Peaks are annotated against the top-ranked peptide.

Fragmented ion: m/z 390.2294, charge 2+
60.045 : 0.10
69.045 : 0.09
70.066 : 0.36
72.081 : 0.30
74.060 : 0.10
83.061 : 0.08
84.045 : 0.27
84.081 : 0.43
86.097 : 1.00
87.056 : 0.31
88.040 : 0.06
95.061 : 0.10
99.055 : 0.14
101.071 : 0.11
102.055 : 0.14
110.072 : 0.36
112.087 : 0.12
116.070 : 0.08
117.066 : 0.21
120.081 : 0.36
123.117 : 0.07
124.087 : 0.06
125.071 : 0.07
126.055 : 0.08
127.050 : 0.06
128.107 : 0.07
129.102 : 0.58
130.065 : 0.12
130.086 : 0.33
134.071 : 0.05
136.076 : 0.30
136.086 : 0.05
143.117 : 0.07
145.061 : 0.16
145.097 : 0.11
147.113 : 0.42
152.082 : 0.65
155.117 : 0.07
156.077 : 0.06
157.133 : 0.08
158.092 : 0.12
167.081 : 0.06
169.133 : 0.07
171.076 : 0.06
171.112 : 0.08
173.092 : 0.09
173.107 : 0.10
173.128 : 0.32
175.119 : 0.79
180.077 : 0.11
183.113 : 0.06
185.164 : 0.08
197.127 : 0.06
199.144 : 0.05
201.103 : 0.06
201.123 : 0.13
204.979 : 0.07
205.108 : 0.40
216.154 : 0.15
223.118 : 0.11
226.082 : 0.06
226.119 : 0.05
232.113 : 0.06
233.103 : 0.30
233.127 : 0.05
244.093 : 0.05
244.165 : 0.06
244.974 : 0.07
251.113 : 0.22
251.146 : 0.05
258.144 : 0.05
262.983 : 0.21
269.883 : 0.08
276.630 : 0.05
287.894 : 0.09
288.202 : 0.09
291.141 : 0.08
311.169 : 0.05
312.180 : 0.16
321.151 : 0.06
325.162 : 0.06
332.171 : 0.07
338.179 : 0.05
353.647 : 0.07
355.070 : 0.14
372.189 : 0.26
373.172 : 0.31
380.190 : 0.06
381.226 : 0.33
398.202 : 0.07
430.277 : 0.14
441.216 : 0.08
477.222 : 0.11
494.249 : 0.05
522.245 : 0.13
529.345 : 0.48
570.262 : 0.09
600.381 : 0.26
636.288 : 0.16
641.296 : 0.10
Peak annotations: 72.081 = imm V | 110.072 = imm H | 112.087 = imm R-NH3 | 152.082 = a1 | 158.092 = y1-NH3 | 175.119 = y1 | 180.077 = b1 | 223.118 = a2 | 233.103 = b2-H2O | 251.113 = b2 | 332.171 = b3-H2O | 381.226 = p-H2O^2 | 430.277 = y4 | 529.345 = y5 | 600.381 = y6
Possible sequences: {"(ac)-HAVVVGR": "80%", "anything else": "20%"}
Observed mass: 778.444 Da

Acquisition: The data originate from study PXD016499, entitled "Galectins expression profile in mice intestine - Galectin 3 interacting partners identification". Biological source: Mus musculus. Sample conditions: strain: C57BL/6; material: jejunum enterocytes. The peptides result from digestion with trypsin. Fragmentation used: HCD.